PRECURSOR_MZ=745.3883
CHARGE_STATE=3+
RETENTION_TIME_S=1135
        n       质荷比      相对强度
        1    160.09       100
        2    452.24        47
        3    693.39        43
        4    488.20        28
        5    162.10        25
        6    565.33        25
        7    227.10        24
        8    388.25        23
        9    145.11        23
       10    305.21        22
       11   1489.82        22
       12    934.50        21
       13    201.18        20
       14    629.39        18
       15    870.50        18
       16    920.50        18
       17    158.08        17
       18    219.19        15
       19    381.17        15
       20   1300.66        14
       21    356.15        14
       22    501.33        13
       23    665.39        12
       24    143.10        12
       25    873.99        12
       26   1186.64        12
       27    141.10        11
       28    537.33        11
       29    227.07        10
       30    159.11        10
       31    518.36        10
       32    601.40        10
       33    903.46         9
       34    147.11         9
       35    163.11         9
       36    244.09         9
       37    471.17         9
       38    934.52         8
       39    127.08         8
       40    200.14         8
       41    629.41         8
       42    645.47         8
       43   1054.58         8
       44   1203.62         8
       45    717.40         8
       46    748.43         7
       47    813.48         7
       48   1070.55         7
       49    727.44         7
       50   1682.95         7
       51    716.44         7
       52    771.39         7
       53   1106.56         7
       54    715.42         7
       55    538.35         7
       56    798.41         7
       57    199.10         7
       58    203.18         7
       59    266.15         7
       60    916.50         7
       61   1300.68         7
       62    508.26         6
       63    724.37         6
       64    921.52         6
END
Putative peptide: [iTRAQ8plex]-M[Oxidation]LQPSGPPADK[iTRAQ8plex]PEEN (very strong, 99%)
Precursor mass error: -3.5 ppm
Intensity explained: 40%
Bond coverage: 8 of 14
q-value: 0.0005
Source protein: Splicing factor 3B subunit 5 (Sf3b5, Q923D4)
Protein positions: 72-86
Protein's organism: Mus musculus
Measured neutral mass: 2233.143 Da
Residues whose order the peaks leave open: P4-G6, A9-D10, P12-N15
Labelled peaks: {"244.09": "y2-H2O", "266.15": "int PPA", "305.21": "whole tag", "381.17": "int PPAD", "452.24": "b1", "471.17": "y4-NH3", "488.20": "y4", "501.33": "b2-CH4SO", "537.33": "a2", "565.33": "b2", "629.39": "b3-CH4SO", "665.39": "a3", "693.39": "b3", "771.39": "y12++", "873.99": "b11++", "903.46": "y5-NH3", "920.50": "y5", "934.50": "b6", "1106.56": "y7", "1203.62": "y8", "1300.66": "y9", "1682.95": "b11-CH4SO"}

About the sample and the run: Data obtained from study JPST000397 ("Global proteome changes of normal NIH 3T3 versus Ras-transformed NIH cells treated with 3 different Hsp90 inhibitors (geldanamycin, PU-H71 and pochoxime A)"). The sample comes from Mus musculus. The sample: material: cultured fibroblast cells; time: 24 h treatment; medium: DMEM with 10% fetal bovine serum; mixed in run: normal NIH-3T3 and Ras-transformed NIH-3T3 cells treated with vehicle (DMSO), geldanamycin, PU-H71 or pochoxime A. Protease for the digest: trypsin. Instrument | TripleTOF 5600.